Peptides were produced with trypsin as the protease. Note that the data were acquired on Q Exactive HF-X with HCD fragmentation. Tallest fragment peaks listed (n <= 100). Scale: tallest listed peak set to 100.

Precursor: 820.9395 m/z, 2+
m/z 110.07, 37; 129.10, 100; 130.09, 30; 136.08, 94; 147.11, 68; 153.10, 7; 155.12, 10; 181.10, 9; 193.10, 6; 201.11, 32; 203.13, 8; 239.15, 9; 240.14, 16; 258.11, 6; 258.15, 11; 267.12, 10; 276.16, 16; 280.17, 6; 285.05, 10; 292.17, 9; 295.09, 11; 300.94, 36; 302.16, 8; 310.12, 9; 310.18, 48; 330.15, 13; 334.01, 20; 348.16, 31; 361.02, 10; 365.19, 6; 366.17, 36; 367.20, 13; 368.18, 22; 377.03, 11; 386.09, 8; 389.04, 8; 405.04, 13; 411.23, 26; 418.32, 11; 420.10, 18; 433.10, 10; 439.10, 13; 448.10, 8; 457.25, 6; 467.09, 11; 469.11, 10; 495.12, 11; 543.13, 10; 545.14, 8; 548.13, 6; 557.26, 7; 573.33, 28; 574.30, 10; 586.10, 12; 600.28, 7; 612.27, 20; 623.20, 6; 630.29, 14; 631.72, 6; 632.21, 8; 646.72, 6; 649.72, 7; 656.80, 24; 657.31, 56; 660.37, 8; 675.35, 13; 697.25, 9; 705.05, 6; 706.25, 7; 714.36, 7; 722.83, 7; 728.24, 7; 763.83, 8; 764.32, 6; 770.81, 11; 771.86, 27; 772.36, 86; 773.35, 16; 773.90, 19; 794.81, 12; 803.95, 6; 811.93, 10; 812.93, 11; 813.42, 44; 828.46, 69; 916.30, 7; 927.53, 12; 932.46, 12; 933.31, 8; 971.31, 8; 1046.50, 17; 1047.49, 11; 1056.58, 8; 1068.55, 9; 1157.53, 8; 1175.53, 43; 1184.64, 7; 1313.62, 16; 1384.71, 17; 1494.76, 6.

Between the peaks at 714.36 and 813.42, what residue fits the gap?
The step is 99.06; valine (V) has residue mass 99.07 and matches it.

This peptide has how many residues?
Number of residues: 15.

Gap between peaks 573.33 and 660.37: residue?
The spacing comes out at 87.04. That corresponds to serine (S), residue mass 87.03.

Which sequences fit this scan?
KQAEQEVPASPTVEK - 0.99

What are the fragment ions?
- 129.10: y1-H2O+
- 130.09: y1-NH3+
- 147.11: y1+
- 239.15: b2-H2O+
- 240.14: b2-NH3+
- 258.15: y2-H2O+
- 276.16: y2+
- 457.25: b4+
- 573.33: y5+
- 574.30: b11-H2O++
- 660.37: y6+
- 714.36: b6+
- 811.93: prec-H2O++
- 813.42: b7+
- 828.46: y8+
- 927.53: y9+
- 1056.58: y10+
- 1068.55: b10+
- 1184.64: y11+
- 1384.71: y13+
- 1494.76: b14+

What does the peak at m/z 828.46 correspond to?
The annotation at m/z 828.46 is y8+, which stands for the last 8 residues (PASPTVEK), charge 1+.

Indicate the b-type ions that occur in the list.
b4, b6, b7, b10 and b14.

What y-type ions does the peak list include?
y1, y2, y5, y6, y8, y9, y10, y11 and y13.

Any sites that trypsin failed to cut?
1 left uncut: after K1.